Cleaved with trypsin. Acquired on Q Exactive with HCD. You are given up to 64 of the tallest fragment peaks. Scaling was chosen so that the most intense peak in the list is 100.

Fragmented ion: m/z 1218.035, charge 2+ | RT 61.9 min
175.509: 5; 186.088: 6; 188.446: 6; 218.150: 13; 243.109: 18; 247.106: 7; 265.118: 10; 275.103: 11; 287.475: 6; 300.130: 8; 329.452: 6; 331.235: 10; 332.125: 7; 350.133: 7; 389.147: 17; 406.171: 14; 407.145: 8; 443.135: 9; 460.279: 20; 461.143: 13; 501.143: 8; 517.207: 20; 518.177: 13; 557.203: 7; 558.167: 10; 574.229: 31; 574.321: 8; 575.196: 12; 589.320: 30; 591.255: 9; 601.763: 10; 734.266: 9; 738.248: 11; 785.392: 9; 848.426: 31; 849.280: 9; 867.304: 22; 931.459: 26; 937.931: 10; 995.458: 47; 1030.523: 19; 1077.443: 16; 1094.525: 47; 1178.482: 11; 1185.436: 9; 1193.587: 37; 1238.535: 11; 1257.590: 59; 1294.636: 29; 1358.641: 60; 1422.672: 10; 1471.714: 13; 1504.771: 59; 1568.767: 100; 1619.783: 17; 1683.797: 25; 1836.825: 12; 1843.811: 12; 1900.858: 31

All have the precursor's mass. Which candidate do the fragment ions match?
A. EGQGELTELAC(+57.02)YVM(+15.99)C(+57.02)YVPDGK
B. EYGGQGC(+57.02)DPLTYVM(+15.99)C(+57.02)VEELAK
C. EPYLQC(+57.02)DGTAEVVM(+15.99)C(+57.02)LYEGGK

EYGGQGC(+57.02)DPLTYVM(+15.99)C(+57.02)VEELAK, option B.

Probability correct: 99%
Interpreted peaks: 186.088 is GQ internal, 218.150 is y2, 243.109 is GGQ internal, 265.118 is a2, 275.103 is b2-H2O, 300.130 is GGQG internal, 331.235 is y3, 332.125 is b3-H2O, 350.133 is b3, 389.147 is b4-H2O, 406.171 is YGGQ internal, 407.145 is VM(+15.99)C(+57.02) internal, 460.279 is y4, 461.143 is QGC(+57.02)D internal, 517.207 is b5-H2O, 574.229 is b6-H2O, 574.321 is PLTYV internal, 589.320 is y5, 734.266 is b7-H2O, 848.426 is y7, 849.280 is b8-H2O, 867.304 is b8, 931.459 is y8-CH4SO, 995.458 is y8, 1030.523 is y9-CH4SO, 1077.443 is b10, 1094.525 is y9, 1178.482 is b11, 1193.587 is y10-CH4SO, 1257.590 is y10, 1294.636 is y11-CH4SO, 1358.641 is y11, 1471.714 is y12, 1504.771 is y13-CH4SO, 1568.767 is y13, 1683.797 is y14, 1843.811 is y15, 1900.858 is y16